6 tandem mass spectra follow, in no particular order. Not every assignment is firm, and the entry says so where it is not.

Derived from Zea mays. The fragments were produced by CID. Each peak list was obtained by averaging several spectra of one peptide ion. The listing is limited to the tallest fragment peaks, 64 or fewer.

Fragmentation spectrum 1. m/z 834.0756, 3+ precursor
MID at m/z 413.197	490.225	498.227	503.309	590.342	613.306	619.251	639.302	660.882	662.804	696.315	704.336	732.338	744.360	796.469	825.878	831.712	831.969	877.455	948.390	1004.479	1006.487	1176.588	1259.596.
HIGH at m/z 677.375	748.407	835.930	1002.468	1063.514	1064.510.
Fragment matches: 503.309 y5 | 590.342 y6 | 677.375 y7 | 744.360 y15-H2O²⁺ | 748.407 y8 | 877.455 y9 | 1006.487 y10 | 1063.514 y11 | 1064.510 y11 iso1 | 1176.588 y12
Matches:
* FSSC[+57.0215]VEATLTDLLGEEASSSVVAK, probability 90%

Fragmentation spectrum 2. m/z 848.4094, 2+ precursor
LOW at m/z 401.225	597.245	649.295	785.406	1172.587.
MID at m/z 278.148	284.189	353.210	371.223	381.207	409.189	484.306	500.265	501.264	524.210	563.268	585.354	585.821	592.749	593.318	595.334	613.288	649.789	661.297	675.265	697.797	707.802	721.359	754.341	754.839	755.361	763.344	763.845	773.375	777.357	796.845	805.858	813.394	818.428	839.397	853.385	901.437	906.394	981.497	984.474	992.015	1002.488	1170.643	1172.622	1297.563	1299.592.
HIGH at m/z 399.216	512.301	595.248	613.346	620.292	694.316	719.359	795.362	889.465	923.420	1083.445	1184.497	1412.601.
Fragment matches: 278.148 y2 | 284.189 b3 | 371.223 a4 | 381.207 b4-H2O | 399.216 b4 | 409.189 y3 | 484.306 a5 | 512.301 b5 | 524.210 y4 | 585.354 a6 | 592.749 y10²⁺ | 595.248 y5 | 595.334 b6-H2O | 613.346 b6 | 649.295 y11²⁺ | 649.789 y11²⁺ iso1 | 694.316 y6 | 697.797 y12-H2O²⁺ | 754.341 y13-H2O²⁺ | 754.839 y13-NH3²⁺ | 755.361 b7-H2O | 763.344 y13²⁺ | 763.845 y13²⁺ iso1 | 773.375 b7 | 777.357 y7-H2O | 795.362 y7 | 839.397 precursor-H2O²⁺ | 901.437 b8 | 906.394 y8-NH3 | 923.420 y8 | 984.474 b9-H2O | 1002.488 b9 | 1083.445 y9 | 1172.587 b11 | 1184.497 y10 | 1297.563 y11 | 1412.601 y12
Matches:
* GLLDLTC[+57.0215]QTVADMMK, probability 99%

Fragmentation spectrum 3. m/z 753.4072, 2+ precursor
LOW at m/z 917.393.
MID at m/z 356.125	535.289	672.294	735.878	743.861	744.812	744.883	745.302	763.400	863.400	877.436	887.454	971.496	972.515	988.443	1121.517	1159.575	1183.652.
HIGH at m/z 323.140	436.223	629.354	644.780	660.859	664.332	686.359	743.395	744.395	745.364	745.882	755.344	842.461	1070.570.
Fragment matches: 323.140 b3 | 436.223 b4 | 535.289 b5 | 629.354 y6 | 660.859 y12²⁺ | 664.332 b6 | 743.395 y7 | 744.395 precursor-H2O²⁺ | 744.883 precursor-NH3²⁺ | 763.400 b7 | 842.461 y8 | 877.436 b8 | 971.496 y9 | 972.515 y9 iso1 | 1070.570 y10 | 1159.575 b11 | 1183.652 y11
Matches:
* GQHIVEVNPQGISK, probability 99%

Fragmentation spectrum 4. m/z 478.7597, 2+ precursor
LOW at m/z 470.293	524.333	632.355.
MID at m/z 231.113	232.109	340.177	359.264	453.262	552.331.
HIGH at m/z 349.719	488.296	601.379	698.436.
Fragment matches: 349.719 y6²⁺ | 488.296 y4 | 601.379 y5 | 698.436 y6
Matches:
* EEPIPLMK, probability 90%

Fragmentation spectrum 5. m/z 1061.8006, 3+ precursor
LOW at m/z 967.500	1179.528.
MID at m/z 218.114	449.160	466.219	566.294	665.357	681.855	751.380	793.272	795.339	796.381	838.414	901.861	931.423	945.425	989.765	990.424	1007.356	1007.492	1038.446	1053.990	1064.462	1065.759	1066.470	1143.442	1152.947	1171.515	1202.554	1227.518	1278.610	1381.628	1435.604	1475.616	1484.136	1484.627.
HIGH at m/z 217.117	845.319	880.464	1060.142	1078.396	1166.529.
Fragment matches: 217.117 y2 | 449.160 b4 | 466.219 int PPVGD | 880.464 y9 | 967.500 y10 | 1007.356 b10 | 1078.396 b11 | 1381.628 y14
Matches:
* GFEDGGDNSQAPAENAELPDDSSPPVGDVVPT, probability 60%

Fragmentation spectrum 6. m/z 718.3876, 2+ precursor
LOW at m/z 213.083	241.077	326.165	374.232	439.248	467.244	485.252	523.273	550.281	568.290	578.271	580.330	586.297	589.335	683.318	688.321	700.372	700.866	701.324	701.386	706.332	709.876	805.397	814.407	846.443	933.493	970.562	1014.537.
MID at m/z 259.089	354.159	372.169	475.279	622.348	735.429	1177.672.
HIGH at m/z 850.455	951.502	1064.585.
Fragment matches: 241.077 b2-H2O | 259.089 b2 | 354.159 b3-H2O | 372.169 b3 | 374.232 y3 | 467.244 b4-H2O | 475.279 y4 | 485.252 b4 | 568.290 b5-H2O | 580.330 y10-H2O²⁺ | 586.297 b5 | 589.335 y10²⁺ | 622.348 y5 | 683.318 b6-H2O | 701.324 b6 | 735.429 y6 | 814.407 b7 | 850.455 y7 | 933.493 y8-H2O | 951.502 y8 | 1064.585 y9 | 1177.672 y10
Matches:
* EEIITDLFTQVK, probability 99%